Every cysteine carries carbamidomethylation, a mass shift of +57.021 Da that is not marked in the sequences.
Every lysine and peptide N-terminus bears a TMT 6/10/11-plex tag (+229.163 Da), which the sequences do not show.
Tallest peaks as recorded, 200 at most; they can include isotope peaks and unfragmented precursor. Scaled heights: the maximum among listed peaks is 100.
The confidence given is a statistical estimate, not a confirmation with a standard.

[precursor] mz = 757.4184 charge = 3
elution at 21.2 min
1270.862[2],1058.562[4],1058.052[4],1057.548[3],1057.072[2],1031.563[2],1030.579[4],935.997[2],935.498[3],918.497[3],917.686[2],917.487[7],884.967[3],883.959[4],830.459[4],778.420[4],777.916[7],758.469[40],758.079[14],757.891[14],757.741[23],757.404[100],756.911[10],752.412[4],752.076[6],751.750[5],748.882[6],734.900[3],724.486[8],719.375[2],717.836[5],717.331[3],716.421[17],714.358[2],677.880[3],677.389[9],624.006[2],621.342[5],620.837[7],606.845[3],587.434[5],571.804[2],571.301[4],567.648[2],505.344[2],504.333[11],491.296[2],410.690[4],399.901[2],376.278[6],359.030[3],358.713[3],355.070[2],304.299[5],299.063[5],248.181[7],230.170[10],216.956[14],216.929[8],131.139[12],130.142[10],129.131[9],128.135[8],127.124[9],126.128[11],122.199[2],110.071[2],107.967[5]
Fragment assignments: 376.28: y(1) +K, 504.33: y(2) +Q, 716.42: y(4) +PD, 358.71: y(4) 2+, 830.46: y(5) +N, 917.49: y(6) +S, 1030.58: y(7) +L, 587.43: b(1) +K, 724.49: b(2) +H, 491.30: b(4) 2+ +PC, 571.30: b(5) 2+ +C, 620.84: b(6) 2+ +V, 677.39: b(7) 2+ +L, 777.92: b(9) 2+ +SN, 883.96: b(11) 2+ +PD, 751.75: precursor-NH3 3+, 110.07: immonium H, 230.17: intact tag, 126.13: tag reporter, 127.12: tag reporter, 128.14: tag reporter, 129.13: tag reporter, 130.14: tag reporter, 131.14: tag reporter, 571.80: b(5) 2+ isotope, 621.34: b(6) 2+ isotope, 778.42: b(9) 2+ isotope, 918.50: y(6) isotope
Candidates:
* KHPCCVLSNPDQK (very strong, 99%)
Modified residues: only the fixed ones
Chemical formula: C89[13C]12H167N24[15N]3O27S2
Calculated mass: 2269.2280 Da
Precursor mass error: +2.4 ppm
Share of listed intensity explained: 37%
Cleavages seen: 10 of 12
Protein's organism: Rattus norvegicus

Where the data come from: This one is from Rattus norvegicus. The sample: material: adenohypophysis; multiplexed conditions: negative control and GnRH (gonadorelin) treated. The protease here was trypsin. How were the spectra acquired? On Q Exactive HF, using HCD.